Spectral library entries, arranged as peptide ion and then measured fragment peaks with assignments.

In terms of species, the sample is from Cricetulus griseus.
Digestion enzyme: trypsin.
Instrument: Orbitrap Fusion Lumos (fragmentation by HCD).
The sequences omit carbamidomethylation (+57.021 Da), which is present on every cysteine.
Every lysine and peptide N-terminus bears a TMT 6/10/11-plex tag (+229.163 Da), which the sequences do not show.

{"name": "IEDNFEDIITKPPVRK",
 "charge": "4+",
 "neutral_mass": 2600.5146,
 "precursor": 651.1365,
 "Mz": [120.081,136.076,175.119,178.261,230.170,248.181,288.203,315.260,343.255,376.277,413.279,416.250,466.318,472.297,489.361,504.014,529.335,542.356,585.368,586.414,587.325,591.909,606.847,607.385,633.920,634.396,641.419,642.433,646.882,663.331,673.373,687.404,690.461,694.889,698.975,701.368,715.399,748.760,755.517,771.427,772.477,804.517,808.525,809.797,813.030,815.139,815.472,816.475,820.443,825.552,848.436,871.582,877.552,885.562,977.480,1013.610,1092.506,1142.679,1144.679,1145.684,1146.683,1147.148,1205.590,1242.823],
 "relInt": [48.0,7.9,10.0,32.2,100.0,28.6,15.2,9.4,18.9,45.8,12.0,14.9,9.1,14.6,7.6,27.3,8.6,7.8,6.4,23.9,43.5,10.0,7.8,25.9,8.0,6.4,5.9,47.2,7.4,7.1,6.8,6.0,10.8,20.7,52.8,72.7,17.0,6.7,23.1,20.2,12.9,6.6,20.4,7.2,32.4,13.4,22.0,25.1,11.3,30.2,22.6,9.3,16.3,10.5,7.8,10.2,55.8,8.0,7.8,9.1,18.5,6.2,7.6,6.2],
 "annotation": ["imm F","","","","intact tag","","","a1","b1","y1","y5²⁺","","y8³⁺","b2","","y9³⁺","","y10³⁺","y11³⁺","","b3","y6²⁺","","","y7-NH3²⁺","y12³⁺","","y7²⁺","parent-NH3⁴⁺","","a4","","y8-NH3²⁺","","y8²⁺","b4","","","y9²⁺","","","y10-NH3²⁺","y5-NH3","","y10²⁺","","","","a5","y5","b5","","y11²⁺","","b6","","b7","","","","","","b8",""]}
Chance of being right: 99%

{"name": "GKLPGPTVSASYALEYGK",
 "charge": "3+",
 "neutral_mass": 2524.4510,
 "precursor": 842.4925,
 "Mz": [136.076,178.258,223.108,230.171,248.181,251.103,308.731,322.140,322.729,335.172,365.274,376.277,379.271,433.298,434.240,442.311,456.308,490.333,533.346,541.361,546.354,555.359,575.421,590.896,595.888,596.361,600.411,602.418,603.417,604.893,616.456,626.414,634.412,639.404,644.451,648.409,669.930,674.922,683.928,707.394,713.446,718.438,725.404,727.444,729.540,757.535,785.973,794.978,799.970,808.976,838.489,844.494,909.526,911.609,1072.589,1109.710,1159.620,1180.783,1208.778,1230.659,1295.809,1317.690,1453.880,1769.935],
 "relInt": [16.5,8.6,8.3,90.6,10.7,6.4,7.7,10.6,13.1,8.9,36.6,31.4,39.4,80.8,7.2,9.7,51.5,8.2,17.7,54.4,20.8,85.8,6.1,43.2,14.0,100.0,9.1,8.8,12.2,56.8,16.3,6.4,12.0,44.2,52.5,85.7,12.9,28.5,45.3,15.8,15.0,60.5,73.0,58.4,29.7,58.8,6.5,12.6,19.7,12.2,56.4,17.4,47.1,16.9,21.1,9.9,23.6,7.0,7.3,9.8,6.0,17.8,5.8,6.9],
 "annotation": ["imm Y","","int. SY-CO","intact tag","","int. SY","","int. ASY","b2²⁺","","","y1","b3²⁺","y2","","","b5²⁺","","","","b7-H2O²⁺","b7²⁺","","","b8-H2O²⁺","y3","","","","b8²⁺","a2","","","b9-H2O²⁺","b2","b9²⁺","","b10-H2O²⁺","b10²⁺","y4-H2O","","b11-H2O²⁺","y4","b11²⁺","a3","b3","","","b12-H2O²⁺","b12²⁺","y5","b13²⁺","y6","b5","y7","b7","y8","a8","b8","y9","b9","y10","b11",""]}
Chance of being right: 99%

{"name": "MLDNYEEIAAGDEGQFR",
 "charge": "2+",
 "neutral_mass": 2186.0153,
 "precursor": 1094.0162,
 "Mz": [121.446,121.449,122.340,132.083,132.537,134.690,175.119,177.675,178.258,178.265,215.813,230.170,236.168,238.050,294.952,333.215,361.211,388.529,472.337,507.269,588.356,589.322,636.310,697.849,703.365,838.436,995.466,1031.512,1043.031,1124.511,1401.035,1462.429,1598.708,1648.797,1722.712,1989.972,1991.590,1993.064],
 "relInt": [3.1,2.7,2.7,3.4,3.6,2.8,8.3,4.4,100.0,77.0,4.0,20.2,4.3,4.8,12.8,8.6,15.9,4.9,4.4,7.4,7.7,13.9,21.7,4.9,14.1,6.3,6.6,5.4,5.2,11.8,5.6,6.4,9.3,5.4,5.2,7.3,14.4,5.7],
 "annotation": ["","","","","","","y1","","","","","intact tag","","","","a1","b1","","","y4","","b3","y5","","b4","","b6","","","b7","","","y14","","","","",""]}
Chance of being right: 99%

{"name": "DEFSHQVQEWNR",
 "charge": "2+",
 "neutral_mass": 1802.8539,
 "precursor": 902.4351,
 "Mz": [159.092,173.149,175.119,178.262,230.170,248.181,266.125,272.136,273.213,289.162,294.951,345.198,376.277,423.201,431.717,446.245,458.215,459.297,473.236,474.240,475.217,487.233,487.734,536.766,537.268,593.315,601.297,604.283,621.309,708.341,732.342,817.404,818.410,828.389,831.410,845.401,862.416,863.429,893.929,894.425,945.462,959.471,960.472,973.456,1045.539,1073.529,1079.509,1080.502,1097.533,1184.568,1201.584,1330.631,1331.630,1460.677,1463.155,1575.243,1575.704,1631.723,1632.730,1646.732,1647.740,1649.741,1650.746,1734.361],
 "relInt": [6.6,5.4,21.1,100.0,24.5,8.6,8.3,8.1,8.8,6.6,7.9,23.3,6.1,4.9,9.6,12.8,6.9,4.5,5.7,24.0,5.6,12.0,20.0,5.5,8.4,7.8,4.7,6.3,11.7,22.6,5.7,5.9,7.5,4.8,7.6,18.4,5.0,5.6,4.7,5.8,8.1,5.2,6.3,17.2,4.6,5.0,5.2,5.6,8.0,12.4,7.8,7.0,14.8,23.4,4.5,6.4,8.4,4.6,5.6,6.8,18.5,12.4,19.9,5.0],
 "annotation": ["imm W","","y1","","intact tag","","","y2-NH3","","y2","","b1","","","","a2","y3-NH3","","","b2","","b6²⁺","","b7²⁺","","a3","","y4","b3","b4","y5","a5","","","y6","b5","","","parent-NH3²⁺","parent-NH3²⁺ 13C","a6","y7","","b6","","","y8-NH3","","","","","y10","","","","","","","","","","","",""]}
Chance of being right: 99%

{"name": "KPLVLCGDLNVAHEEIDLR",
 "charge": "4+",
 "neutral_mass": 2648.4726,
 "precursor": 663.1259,
 "Mz": [120.081,158.093,175.119,178.259,209.104,211.144,228.135,230.171,248.181,267.109,271.177,280.221,288.203,294.218,333.087,376.277,385.290,399.287,433.259,434.823,448.820,456.233,473.328,489.361,505.363,516.315,571.381,585.379,587.429,613.889,614.390,620.367,624.263,645.357,671.403,671.904,699.918,714.449,727.945,728.446,742.412,750.441,762.957,764.439,770.968,771.469,774.400,784.966,785.467,797.567,806.984,834.500,835.002,855.494,870.519,896.634,911.459,913.512,982.496,1009.718,1081.564,1167.699,1169.697,1171.701],
 "relInt": [5.5,4.3,19.5,15.2,6.8,6.4,4.0,43.7,21.9,7.9,7.2,15.7,100.0,8.8,7.7,18.6,7.1,12.8,5.2,10.3,30.2,5.4,5.2,6.1,20.2,4.3,5.5,8.3,19.2,4.4,4.9,5.3,8.7,13.2,81.8,97.9,10.0,5.5,21.4,27.5,6.6,3.8,4.8,14.5,4.7,6.4,24.9,28.6,49.4,3.7,3.9,5.2,8.4,5.4,6.9,7.5,25.1,7.3,19.7,5.1,4.4,4.0,5.0,6.4],
 "annotation": ["","y1-NH3","y1","","int. AH","int. PL","int. LN","intact tag","","int. HE","y2-NH3","","y2","b1²⁺","int. CGD","","","b3²⁺","","","b4²⁺","y7²⁺","","","b5²⁺","y4","","b6²⁺","b1","b7²⁺","b7²⁺ 13C","","","y5","b8²⁺","b8²⁺ 13C","","","b9²⁺","b9²⁺ 13C","","","","","","","y6","b10²⁺","b10²⁺ 13C","b3","","b11²⁺","b11²⁺ 13C","","","b4","y7","","y8","b5","y9","","",""]}
Chance of being right: 99%

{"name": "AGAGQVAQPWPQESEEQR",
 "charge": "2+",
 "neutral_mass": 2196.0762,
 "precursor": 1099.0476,
 "Mz": [158.093,173.150,175.119,178.257,178.263,186.153,188.160,226.119,230.170,256.145,273.213,284.140,286.151,301.208,303.178,355.162,358.230,401.271,424.183,429.266,432.220,442.193,486.288,503.315,553.226,571.237,586.352,614.346,648.296,685.420,700.279,713.415,717.305,756.457,777.338,784.452,801.479,828.338,849.564,884.517,905.398,912.511,942.419,985.423,1002.449,1091.035,1167.647,1168.650,1188.529,1189.532,1196.645,1268.564,1285.582,1286.585,1396.623,1413.642,1414.645,1484.679,1485.680,1583.741,1584.749,1769.828,1897.887,1968.921],
 "relInt": [5.3,5.5,23.8,10.6,31.6,4.7,4.8,22.6,62.2,6.6,20.1,12.0,8.8,30.6,36.0,20.8,22.9,19.6,5.0,24.0,14.5,8.0,26.2,19.1,5.4,8.2,37.3,100.0,31.7,25.6,7.4,57.6,4.8,7.2,7.7,45.7,22.2,6.4,5.0,15.2,4.8,55.2,6.3,14.1,45.1,6.2,6.5,7.3,6.6,9.2,5.2,8.1,49.9,76.7,13.0,5.1,5.5,16.8,29.9,5.6,11.3,11.2,16.3,9.8],
 "annotation": ["y1-NH3","","y1","","","","","int. QP","intact tag","int. PW-CO","a1","int. PW","y2-NH3","b1","y2","int. PQE","b2","a3","","b3","y3","int. PQES","b4","","","int. PQESE","a5","b5","y5","a6","int. PQESEE","b6","","a7","y6","b7","","","","a8","y7","b8","","y8-NH3","y8","","","","y9","y9 13C","","y10-NH3","y10","y10 13C","y11-NH3","y11","y11 13C","y12","y12 13C","y13","","","",""]}
Chance of being right: 99%